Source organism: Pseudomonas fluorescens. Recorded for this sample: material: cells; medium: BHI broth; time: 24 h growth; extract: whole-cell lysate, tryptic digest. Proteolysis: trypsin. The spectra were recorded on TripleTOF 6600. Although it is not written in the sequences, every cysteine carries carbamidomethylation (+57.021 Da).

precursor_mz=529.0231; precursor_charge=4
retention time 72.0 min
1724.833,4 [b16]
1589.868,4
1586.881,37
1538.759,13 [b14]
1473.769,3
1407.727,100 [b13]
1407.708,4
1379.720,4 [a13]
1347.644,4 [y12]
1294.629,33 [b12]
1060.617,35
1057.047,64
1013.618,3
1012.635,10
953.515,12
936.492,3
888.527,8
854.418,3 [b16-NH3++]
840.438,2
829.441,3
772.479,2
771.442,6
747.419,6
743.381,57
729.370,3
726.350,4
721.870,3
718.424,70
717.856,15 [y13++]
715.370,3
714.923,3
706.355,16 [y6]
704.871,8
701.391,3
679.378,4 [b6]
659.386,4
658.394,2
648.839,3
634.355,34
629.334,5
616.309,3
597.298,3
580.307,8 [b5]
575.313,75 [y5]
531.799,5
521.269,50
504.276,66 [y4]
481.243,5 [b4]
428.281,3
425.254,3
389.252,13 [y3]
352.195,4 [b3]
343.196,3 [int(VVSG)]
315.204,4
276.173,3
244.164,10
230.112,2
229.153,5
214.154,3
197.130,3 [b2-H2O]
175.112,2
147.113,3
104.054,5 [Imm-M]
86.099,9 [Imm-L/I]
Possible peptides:
1. TLHEVVSGERDALMADITR (confidence 99%)
Mods: none | Molecular formula: C88H149N27O31S | Monoisotopic mass: 2112.0634 Da | Precursor error: -0.0 ppm | Share of listed intensity explained: 44% | Backbone bonds with an ion: 10 of 18
Another precursor seems to contribute: LFRPDNPLLPNYK (3+, m/z 529.63): y1 147.113, y4 521.269, y5 634.355, b6 743.381, b7 840.438, b8 953.515